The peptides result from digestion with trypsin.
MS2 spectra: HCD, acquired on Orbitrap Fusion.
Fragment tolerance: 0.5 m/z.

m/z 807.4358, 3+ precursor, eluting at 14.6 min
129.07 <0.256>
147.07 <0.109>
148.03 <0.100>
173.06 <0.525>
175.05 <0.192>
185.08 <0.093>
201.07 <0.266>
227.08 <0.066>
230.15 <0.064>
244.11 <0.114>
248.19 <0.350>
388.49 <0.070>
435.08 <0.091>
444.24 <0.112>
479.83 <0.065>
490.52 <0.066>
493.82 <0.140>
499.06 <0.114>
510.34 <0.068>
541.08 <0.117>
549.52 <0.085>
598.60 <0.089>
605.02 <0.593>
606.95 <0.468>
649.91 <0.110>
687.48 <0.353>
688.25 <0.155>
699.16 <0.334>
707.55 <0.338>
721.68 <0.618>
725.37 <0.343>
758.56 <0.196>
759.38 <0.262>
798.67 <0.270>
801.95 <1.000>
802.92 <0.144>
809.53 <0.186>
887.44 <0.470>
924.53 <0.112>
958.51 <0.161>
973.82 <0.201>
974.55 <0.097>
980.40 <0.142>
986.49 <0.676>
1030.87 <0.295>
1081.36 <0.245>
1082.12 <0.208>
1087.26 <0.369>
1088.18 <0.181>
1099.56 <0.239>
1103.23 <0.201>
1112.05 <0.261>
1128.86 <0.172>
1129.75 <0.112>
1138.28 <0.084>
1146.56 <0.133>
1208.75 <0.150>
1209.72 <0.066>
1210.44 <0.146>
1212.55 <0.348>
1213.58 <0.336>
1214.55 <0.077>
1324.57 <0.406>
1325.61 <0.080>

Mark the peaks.
129.07 y1-18 | 147.07 y1 | 227.08 b2-17 | 230.15 y2-18 | 244.11 b2 | 248.19 y2 | 388.49 b6^2 | 499.06 y9^2 | 510.34 b4 | 549.52 b9^2 or y15^3 | 605.02 y11^2 | 606.95 b10^2 | 649.91 b17^3 | 687.48 b18^3 | 725.37 b19^3 | 887.44 y16^2 | 924.53 b16^2 | 973.82 b17^2 | 1030.87 b18^2 | 1087.26 b19^2 | 1128.86 b20-18^2 | 1208.75 y11 | 1209.72 y11 isotope | 1212.55 b10 | 1213.58 b10 isotope

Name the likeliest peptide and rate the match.
SRHEHKGQHDPDRPIGVLLTK (confident)